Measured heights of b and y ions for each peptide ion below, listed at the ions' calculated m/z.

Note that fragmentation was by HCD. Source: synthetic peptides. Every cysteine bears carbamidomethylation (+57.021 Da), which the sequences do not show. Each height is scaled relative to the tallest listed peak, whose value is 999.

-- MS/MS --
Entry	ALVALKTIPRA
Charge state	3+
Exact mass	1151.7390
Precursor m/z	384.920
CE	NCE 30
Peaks
172.108; 20 [y3 2+],
185.128; 370 [b2],
284.197; 160 [b3],
343.209; 539 [y3],
355.234; 30 [b4],
399.763; 190 [y7 2+],
435.282; 390 [y8 2+],
456.293; 180 [y4],
484.816; 519 [y9 2+],
541.358; 70 [y10 2+],
557.341; 999 [y5],
685.436; 450 [y6],
697.461; 20 [b7],
798.520; 180 [y7],
869.557; 110 [y8]

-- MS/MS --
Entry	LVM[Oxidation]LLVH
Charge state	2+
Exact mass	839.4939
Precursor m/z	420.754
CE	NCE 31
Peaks
156.077; 999 [y1],
213.160; 190 [b2],
255.145; 619 [y2],
360.195; 280 [b3],
364.212; 140 [y6 2+],
368.229; 200 [y3],
473.279; 290 [b4],
481.313; 220 [y4],
628.349; 460 [y5],
727.417; 90 [y6]

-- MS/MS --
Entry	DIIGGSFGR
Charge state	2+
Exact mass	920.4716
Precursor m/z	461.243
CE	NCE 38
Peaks
175.119; 80 [y1],
229.118; 180 [b2],
232.140; 20 [y2],
379.209; 30 [y3],
466.241; 30 [y4],
523.262; 160 [y5],
580.284; 999 [y6],
693.368; 470 [y7]

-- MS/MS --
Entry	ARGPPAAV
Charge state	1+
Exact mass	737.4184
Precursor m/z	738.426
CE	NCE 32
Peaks
228.146; 799 [b2],
285.167; 599 [b3],
357.213; 190 [y4],
454.266; 999 [y5],
511.287; 569 [y6],
550.310; 160 [b6],
621.347; 340 [b7]

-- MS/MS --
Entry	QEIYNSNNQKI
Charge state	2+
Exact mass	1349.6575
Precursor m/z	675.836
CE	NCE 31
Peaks
132.102; 50 [y1],
258.108; 829 [b2],
260.197; 380 [y2],
371.193; 360 [b3],
388.255; 60 [y3],
490.743; 90 [y8 2+],
502.298; 110 [y4],
610.289; 110 [b10 2+],
616.341; 120 [y5],
703.373; 460 [y6],
817.416; 789 [y7],
849.374; 60 [b7],
980.480; 999 [y8],
1093.564; 480 [y9],
1222.606; 70 [y10]

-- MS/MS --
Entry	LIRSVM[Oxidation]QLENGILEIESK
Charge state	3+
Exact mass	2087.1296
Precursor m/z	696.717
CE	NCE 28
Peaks
147.113; 166 [y1],
227.175; 166 [b2],
234.145; 166 [y2],
358.710; 83 [b6 2+],
363.187; 166 [y3],
383.277; 83 [b3],
422.739; 541 [b7 2+],
476.271; 250 [y4],
479.281; 291 [b8 2+],
543.802; 125 [b9 2+],
569.377; 125 [b5],
605.314; 333 [y5],
629.335; 500 [b11 2+],
716.412; 291 [b6],
718.398; 999 [y6],
831.482; 166 [y7],
844.471; 666 [b7],
888.504; 416 [y8],
931.488; 125 [y16 2+],
957.555; 250 [b8],
1002.547; 708 [y9],
1086.598; 166 [b9],
1131.589; 458 [y10],
1257.662; 125 [b11]

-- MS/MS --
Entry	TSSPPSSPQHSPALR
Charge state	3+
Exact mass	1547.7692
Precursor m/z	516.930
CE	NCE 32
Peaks
175.119; 60 [y1],
189.087; 150 [b2],
228.650; 20 [y4 2+],
272.166; 10 [y5 2+],
340.696; 40 [y6 2+],
359.240; 10 [y3],
453.251; 130 [y8 2+],
456.293; 230 [y4],
496.767; 100 [y9 2+],
540.283; 120 [y10 2+],
543.325; 170 [y5],
588.810; 999 [y11 2+],
637.336; 889 [y12 2+],
680.384; 100 [y6],
680.852; 230 [y13 2+],
724.368; 20 [y14 2+],
808.442; 20 [y7],
905.495; 120 [y8],
992.527; 30 [y9],
1079.559; 50 [y10],
1176.612; 100 [y11]

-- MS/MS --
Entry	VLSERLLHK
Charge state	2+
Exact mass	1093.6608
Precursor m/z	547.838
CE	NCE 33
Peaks
147.113; 470 [y1],
213.160; 160 [b2],
284.172; 260 [y2],
441.761; 70 [y7 2+],
474.785; 170 [b8 2+],
498.303; 230 [y8 2+],
585.336; 120 [b5],
666.441; 60 [y5],
698.420; 190 [b6],
795.484; 50 [y6],
811.504; 949 [b7],
882.516; 999 [y7],
948.562; 500 [b8],
995.600; 300 [y8]

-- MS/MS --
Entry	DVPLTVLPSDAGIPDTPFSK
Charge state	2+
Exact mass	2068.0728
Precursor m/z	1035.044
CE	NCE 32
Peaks
215.103; 20 [b2],
234.145; 30 [y2],
312.155; 90 [b3],
381.213; 20 [y3],
425.239; 30 [b4],
478.266; 250 [y4],
526.287; 100 [b5],
579.314; 260 [y5],
625.356; 70 [b6],
666.328; 30 [y13 2+],
722.870; 20 [y14 2+],
738.440; 60 [b7],
791.393; 999 [y7],
904.477; 20 [y8],
927.996; 20 [y18 2+],
961.499; 80 [y9],
1032.536; 120 [y10],
1147.563; 40 [y11],
1234.595; 40 [y12],
1331.648; 849 [y13],
1444.732; 240 [y14],
1543.800; 50 [y15],
1644.848; 30 [y16]